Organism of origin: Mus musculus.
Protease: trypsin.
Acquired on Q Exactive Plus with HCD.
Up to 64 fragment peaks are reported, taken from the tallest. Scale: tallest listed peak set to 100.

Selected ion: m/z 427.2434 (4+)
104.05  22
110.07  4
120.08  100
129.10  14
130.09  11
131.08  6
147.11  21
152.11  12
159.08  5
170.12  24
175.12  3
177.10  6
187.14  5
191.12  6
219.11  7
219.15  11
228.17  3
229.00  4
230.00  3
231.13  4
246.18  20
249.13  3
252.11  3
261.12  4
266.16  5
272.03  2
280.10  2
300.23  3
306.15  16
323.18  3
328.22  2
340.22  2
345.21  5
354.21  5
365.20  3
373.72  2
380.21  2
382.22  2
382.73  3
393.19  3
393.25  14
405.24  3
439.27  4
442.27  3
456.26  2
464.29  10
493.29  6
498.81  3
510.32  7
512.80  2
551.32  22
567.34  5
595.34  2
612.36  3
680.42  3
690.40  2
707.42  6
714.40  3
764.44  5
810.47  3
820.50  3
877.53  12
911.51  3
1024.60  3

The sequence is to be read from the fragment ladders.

Precursor (4+) at m/z 427.2434: neutral mass 1704.944 Da.

y ladder, starting at 19.018 for water plus a proton, read from the C-terminus:
y1 147.11: +128.09 = K
y2 246.18: +99.07 = V
y3 393.25: +147.07 = F
y4 464.29: +71.04 = A
y5 551.32: +87.03 = S
Delta mass, final y ion to intact peptide (MH+): 1154.63 = a gap that this step does not resolve

b ladder, starting at 1.007 for a proton, read from the N-terminus:
b2 266.16: +265.15 = a gap, perhaps H + K
b3 380.21: +114.05 = N
b4 493.29: +113.08 = L/I
b ion 707.42: +214.13 = a gap, perhaps L/I + T
b ion 820.50: +113.08 = L/I
b ion 877.53: +57.03 = G
b ion 1024.60: +147.07 = F

The complement of y 551.32 lies 131.04 from b 1024.60: M

These singly charged ions give only part of the sequence: [265.15]NL[214.13]LGFMSAFVK. Each L may be isoleucine.

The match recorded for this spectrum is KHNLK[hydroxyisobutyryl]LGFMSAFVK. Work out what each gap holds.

The gap of 265.15 is KH, calculated 265.154.
The gap of 214.13 is K[hydroxyisobutyryl], calculated 214.132.
Its calculated mass is 1704.939 Da, and the precursor gives 1704.944.

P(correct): 90%
Annotation:
* 147.11 = y1
* 246.18 = y2
* 393.25 = y3
* 464.29 = y4
* 551.32 = y5
* 266.16 = b2
* 380.21 = b3
* 493.29 = b4
* 707.42 = b5
* 354.21 = b5²⁺
* 820.50 = b6
* 877.53 = b7
* 439.27 = b7²⁺
* 1024.60 = b8
* 512.80 = b8²⁺
* 129.10 = y1-H2O
* 130.09 = y1-NH3
* 228.17 = y2-H2O
* 249.13 = b2-NH3
* 690.40 = b5-NH3
* 345.21 = b5-H2O²⁺
* 131.08 = int. SA-CO
* 159.08 = int. SA
* 191.12 = int. AF-CO
* 219.11 = int. AF
* 252.11 = int. HN
* 300.23 = int. LK[hydroxyisobutyryl]-CO
* 306.15 = int. SAF
* 328.22 = int. LK[hydroxyisobutyryl]
* 365.20 = int. HNL
* 442.27 = int. NLK[hydroxyisobutyryl]
* 104.05 = imm. M
* 110.07 = imm. H
* 120.08 = imm. F